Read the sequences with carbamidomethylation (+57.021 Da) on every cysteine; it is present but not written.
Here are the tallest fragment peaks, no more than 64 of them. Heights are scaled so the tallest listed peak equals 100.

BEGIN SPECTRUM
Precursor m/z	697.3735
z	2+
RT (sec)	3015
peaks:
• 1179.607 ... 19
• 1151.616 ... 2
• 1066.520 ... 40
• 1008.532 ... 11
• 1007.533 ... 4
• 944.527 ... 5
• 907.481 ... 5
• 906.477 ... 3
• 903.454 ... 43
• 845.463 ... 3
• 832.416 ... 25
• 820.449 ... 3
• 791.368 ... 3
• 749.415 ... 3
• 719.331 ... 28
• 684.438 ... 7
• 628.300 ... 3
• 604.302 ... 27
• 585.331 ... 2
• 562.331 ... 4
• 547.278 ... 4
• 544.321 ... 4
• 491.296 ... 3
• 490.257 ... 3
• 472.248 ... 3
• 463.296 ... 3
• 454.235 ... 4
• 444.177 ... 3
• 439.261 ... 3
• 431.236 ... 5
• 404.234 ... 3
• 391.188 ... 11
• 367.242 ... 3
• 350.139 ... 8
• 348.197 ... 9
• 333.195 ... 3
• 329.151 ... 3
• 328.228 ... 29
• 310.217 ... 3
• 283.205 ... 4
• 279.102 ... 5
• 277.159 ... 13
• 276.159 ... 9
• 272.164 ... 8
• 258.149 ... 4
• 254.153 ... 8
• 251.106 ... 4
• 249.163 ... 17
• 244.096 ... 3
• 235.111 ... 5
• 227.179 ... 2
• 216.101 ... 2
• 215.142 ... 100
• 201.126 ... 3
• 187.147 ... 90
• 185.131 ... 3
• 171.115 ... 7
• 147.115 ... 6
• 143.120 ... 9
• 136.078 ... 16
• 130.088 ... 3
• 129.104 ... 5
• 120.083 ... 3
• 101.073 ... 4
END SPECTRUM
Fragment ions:
147.115  y1 +K
276.159  y2 +E
391.188  y3 +D
490.257  y4 +V
547.278  y5 +G
604.302  y6 +G
719.331  y7 +N(deam)
832.416  y8 +I
903.454  y9 +A
1066.520  y10 +Y
1179.607  y11 +L
215.142  b2 +TL
328.228  b3 +L
491.296  b4 +Y
562.331  b5 +A
129.104  y1-H2O
130.088  y1-NH3
258.149  y2-H2O
472.248  y4-H2O
310.217  b3-H2O
544.321  b5-H2O
187.147  a2
463.296  a4
185.131  internal AI
227.179  internal LL
235.111  internal YA
249.163  internal LY-CO
277.159  internal LY
329.151  internal N(deam)GGV
348.197  internal LYA
136.078  imm(Y)
ID: TLLYAIN(deam)GGVDEK [high]
Chemical formula: C62H100N14O22; Precursor mass error: +13.5 ppm; Bonds covered: 11 of 12; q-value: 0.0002; Neutral mass: 1392.732 Da

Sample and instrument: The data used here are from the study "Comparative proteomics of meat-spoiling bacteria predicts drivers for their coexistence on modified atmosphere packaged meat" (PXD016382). Conditions of this sample: material: bacterial cells; medium: meat simulation medium; time: exponential growth phase. Digestion protease: trypsin. Instrument: Q Exactive HF-X (fragmentation by HCD).